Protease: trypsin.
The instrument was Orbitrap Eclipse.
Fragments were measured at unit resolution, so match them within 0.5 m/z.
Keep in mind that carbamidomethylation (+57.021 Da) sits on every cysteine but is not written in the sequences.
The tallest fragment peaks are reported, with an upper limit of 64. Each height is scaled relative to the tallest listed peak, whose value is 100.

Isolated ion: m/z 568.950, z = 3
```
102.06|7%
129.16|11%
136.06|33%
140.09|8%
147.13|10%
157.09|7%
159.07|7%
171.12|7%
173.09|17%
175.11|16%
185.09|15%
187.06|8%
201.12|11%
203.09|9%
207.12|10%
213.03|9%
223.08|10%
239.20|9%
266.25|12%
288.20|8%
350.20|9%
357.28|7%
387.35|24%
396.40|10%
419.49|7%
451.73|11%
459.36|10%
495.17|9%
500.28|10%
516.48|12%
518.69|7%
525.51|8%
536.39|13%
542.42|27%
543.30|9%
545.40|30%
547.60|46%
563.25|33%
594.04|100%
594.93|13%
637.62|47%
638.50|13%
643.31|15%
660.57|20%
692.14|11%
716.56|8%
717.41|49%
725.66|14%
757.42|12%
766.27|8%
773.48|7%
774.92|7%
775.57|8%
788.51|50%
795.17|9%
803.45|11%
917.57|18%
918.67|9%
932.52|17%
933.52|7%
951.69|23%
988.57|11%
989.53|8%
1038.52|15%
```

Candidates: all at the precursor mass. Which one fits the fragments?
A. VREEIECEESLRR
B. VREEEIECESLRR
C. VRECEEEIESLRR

Candidate C: VRECEEEIESLRR. Looking at matched b and y ions, we get 7 for A, 8 for B and 13 for C.

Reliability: 0.99
Peak annotations: 563.25 p-H2O 3+ | 545.40 b4 | 387.35 y6 2+ | 660.57 y5 | 932.52 b7 | 175.11 y1 | 725.66 y11 2+ | 536.39 y12 3+ | 266.25 y4 2+ | 516.48 y8 2+ | 803.45 b6 or y12 2+ | 451.73 y7 2+ | 239.20 b2-NH3 | 766.27 b12 2+ | 716.56 y11-H2O 2+ | 773.48 y6 | 933.52 b7 iso1 | 357.28 a3